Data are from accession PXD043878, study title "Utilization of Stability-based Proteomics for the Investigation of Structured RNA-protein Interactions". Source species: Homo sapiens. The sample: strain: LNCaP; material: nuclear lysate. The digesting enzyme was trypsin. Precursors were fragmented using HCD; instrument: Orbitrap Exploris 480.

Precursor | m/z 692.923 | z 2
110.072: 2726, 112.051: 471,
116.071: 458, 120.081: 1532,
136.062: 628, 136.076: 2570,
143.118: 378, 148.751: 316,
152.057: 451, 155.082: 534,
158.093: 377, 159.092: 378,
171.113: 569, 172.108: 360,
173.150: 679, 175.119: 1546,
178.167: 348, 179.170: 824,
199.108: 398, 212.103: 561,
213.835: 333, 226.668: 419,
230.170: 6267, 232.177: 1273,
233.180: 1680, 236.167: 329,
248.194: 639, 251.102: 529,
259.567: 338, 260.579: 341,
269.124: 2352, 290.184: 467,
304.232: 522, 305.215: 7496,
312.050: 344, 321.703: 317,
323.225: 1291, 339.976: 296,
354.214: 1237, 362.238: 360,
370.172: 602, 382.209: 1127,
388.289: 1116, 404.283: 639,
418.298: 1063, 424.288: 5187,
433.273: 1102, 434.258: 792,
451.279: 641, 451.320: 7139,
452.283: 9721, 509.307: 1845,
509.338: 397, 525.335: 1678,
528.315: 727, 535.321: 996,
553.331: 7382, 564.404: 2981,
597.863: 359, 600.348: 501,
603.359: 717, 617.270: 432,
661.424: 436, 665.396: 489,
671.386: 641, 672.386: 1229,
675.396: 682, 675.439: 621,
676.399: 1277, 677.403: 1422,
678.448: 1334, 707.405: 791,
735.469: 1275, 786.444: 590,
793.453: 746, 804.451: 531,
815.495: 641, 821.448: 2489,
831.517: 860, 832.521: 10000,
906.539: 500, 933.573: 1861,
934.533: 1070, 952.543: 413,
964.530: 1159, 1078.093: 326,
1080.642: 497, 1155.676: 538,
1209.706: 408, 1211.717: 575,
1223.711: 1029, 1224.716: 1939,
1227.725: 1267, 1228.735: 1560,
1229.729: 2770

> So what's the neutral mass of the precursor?
1383.831 Da = 2 × (m/z − 1.00728).

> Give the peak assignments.
120.081: immonium F
155.082: int(PG)
171.113: int(TP-CO)
199.108: int(TP)
269.124: int(PGN)
305.215: tag ion
370.172: int(TPGN)
382.209: int(PGNL)
424.288: a1
451.320: y1
452.283: b1
525.335: a2
535.321: b2-H2O
553.331: b2
564.404: y2
661.424: y3-NH3
678.448: y3
707.405: b4
735.469: y4
793.453: a5
815.495: y5-NH3
821.448: b5
832.521: y5
906.539: a6
933.573: y6
934.533: b6

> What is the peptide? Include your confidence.
[TMTpro]-FTPGNLK[TMTpro]
Chance of being right: 0.99

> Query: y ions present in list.
y1, y2, y3, y4, y5 and y6.